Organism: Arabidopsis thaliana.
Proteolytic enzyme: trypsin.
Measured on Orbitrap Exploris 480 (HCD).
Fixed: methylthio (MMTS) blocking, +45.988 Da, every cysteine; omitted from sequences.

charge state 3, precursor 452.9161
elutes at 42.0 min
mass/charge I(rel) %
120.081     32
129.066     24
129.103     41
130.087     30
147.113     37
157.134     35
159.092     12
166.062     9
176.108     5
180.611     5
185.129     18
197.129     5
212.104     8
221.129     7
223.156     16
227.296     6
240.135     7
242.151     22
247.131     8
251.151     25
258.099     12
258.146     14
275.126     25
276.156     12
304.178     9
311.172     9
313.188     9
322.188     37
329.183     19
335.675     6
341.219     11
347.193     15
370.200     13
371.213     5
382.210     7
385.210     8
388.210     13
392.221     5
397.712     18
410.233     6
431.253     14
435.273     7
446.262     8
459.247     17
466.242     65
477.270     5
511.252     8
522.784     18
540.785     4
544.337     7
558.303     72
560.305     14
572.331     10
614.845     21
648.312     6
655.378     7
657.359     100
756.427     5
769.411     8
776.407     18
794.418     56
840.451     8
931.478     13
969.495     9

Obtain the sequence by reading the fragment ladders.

The precursor at m/z 452.9161, charge 3+, has a neutral mass of 1355.726 Da.

From a start of water plus a proton (19.018), the y ions read from the C-terminal end:
y1 147.113: +128.095 = K
y2 276.156: +129.043 = E
y3 347.193: +71.037 = A
y4 446.262: +99.069 = V
y5 560.305: +114.043 = N
y6 657.359: +97.054 = P
y7 794.418: +137.059 = H
y8 931.478: +137.060 = H
Subtracting the last y ion from MH+: 425.26 = residues left unassigned

For the b series, read from the N-terminus and start from a proton (1.007):
b? 129.066: +128.059 = tentatively Q, or A + G, order unknown
b? 242.151: +113.085 = L/I
b? 313.188: +71.037 = A

Given the precursor mass, the b ion at 313.188 and the y ion at 931.478 break bonds that are 113.08 apart: L/I

The steps fix <128.059>LALHHPNVAEK, where a mass stands for residues that they leave open. L is written for L/I.

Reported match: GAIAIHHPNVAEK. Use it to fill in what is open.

GA weighs 128.059, for the gap of 128.059.
The peptide's calculated mass is 1355.731 Da.

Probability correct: 99%
Assigned peaks: 129.07 b2; 129.10 y1-H2O; 130.09 y1-NH3; 147.11 y1; 157.13 AI-CO internal; 185.13 AI internal; 212.10 PN internal; 223.16 IH-CO internal; 242.15 b3; 247.13 HH-CO internal; 251.15 IH internal; 258.15 y2-H2O; 275.13 HH internal; 276.16 y2; 311.17 PNV internal; 313.19 b4; 322.19 AIH internal; 329.18 y6++; 347.19 y3; 382.21 PNVA internal; 388.21 IHH internal; 397.71 y7++; 410.23 y11+++; 435.27 IAIH internal; 446.26 y4; 459.25 AIHH internal; 466.24 y8++; 511.25 PNVAE internal; 522.78 y9++; 558.30 y10++; 560.31 y5; 614.85 y11++; 657.36 y6; 776.41 y7-H2O; 794.42 y7; 931.48 y8